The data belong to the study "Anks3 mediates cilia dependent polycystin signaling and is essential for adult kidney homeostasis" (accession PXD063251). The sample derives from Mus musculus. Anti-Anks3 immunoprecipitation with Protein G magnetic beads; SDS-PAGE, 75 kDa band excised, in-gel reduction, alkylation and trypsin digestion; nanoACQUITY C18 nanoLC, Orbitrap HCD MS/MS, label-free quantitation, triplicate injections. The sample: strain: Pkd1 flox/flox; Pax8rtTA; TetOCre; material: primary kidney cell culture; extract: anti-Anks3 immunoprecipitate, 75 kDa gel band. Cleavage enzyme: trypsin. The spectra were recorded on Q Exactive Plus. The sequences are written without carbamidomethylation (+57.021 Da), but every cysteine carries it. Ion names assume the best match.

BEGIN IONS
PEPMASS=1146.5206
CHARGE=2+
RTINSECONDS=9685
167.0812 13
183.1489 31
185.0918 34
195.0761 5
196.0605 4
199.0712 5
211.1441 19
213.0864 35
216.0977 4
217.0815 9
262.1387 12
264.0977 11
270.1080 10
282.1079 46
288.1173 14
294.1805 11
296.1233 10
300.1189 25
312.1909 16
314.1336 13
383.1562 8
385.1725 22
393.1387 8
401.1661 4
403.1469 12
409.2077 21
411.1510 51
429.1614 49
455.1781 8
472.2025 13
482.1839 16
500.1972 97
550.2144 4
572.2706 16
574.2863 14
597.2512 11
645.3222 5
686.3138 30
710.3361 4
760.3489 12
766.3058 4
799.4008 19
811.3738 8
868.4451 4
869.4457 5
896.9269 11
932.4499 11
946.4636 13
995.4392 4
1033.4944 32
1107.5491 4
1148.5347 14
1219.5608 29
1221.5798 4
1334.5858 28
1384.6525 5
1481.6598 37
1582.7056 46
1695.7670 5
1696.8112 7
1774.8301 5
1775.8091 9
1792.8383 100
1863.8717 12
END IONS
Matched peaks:
262.1387  y2 +DK
409.2077  y3 +F
572.2706  y4 +Y
686.3138  y5 +N
799.4008  y6 +L
946.4636  y7 +F
1033.4944  y8 +S
1148.5347  y9 +D
1219.5608  y10 +A
1334.5858  y11 +D
1481.6598  y12 +F
1582.7056  y13 +T
1695.7670  y14 +I
1792.8383  y15 +P
896.9269  y15²⁺
1863.8717  y16 +A
932.4499  y16²⁺
213.0864  b2 +DP
300.1189  b3 +S
429.1614  b4 +E
500.1972  b5 +A
597.2512  b6 +P
710.3361  b7 +I
811.3738  b8 +T
1774.8301  y15-H2O
1775.8091  y15-NH3
195.0761  b2-H2O
282.1079  b3-H2O
411.1510  b4-H2O
482.1839  b5-H2O
185.0918  a2
401.1661  a4
472.2025  a5
183.1489  int PI-CO
199.0712  int SE-H2O
211.1441  int PI
217.0815  int SE
270.1080  int SEA-H2O
288.1173  int SEA
294.1805  int PIT-H2O
296.1233  int PSE-H2O
312.1909  int PIT
314.1336  int PSE
385.1725  int PSEA
574.2863  int PITFD
645.3222  int PITFDA
Match: DPSEAPITFDADSFLNYFDK 99%
Chemical formula: C105H146N22O36
Theoretical neutral mass: 2291.0270 Da
Error: -0.2 ppm
Intensity explained: 90%
Bonds covered: 17 of 19
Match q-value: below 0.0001
Source protein: Protein ecdysoneless homolog (Ecd, Q9CS74)
Residues: 475-494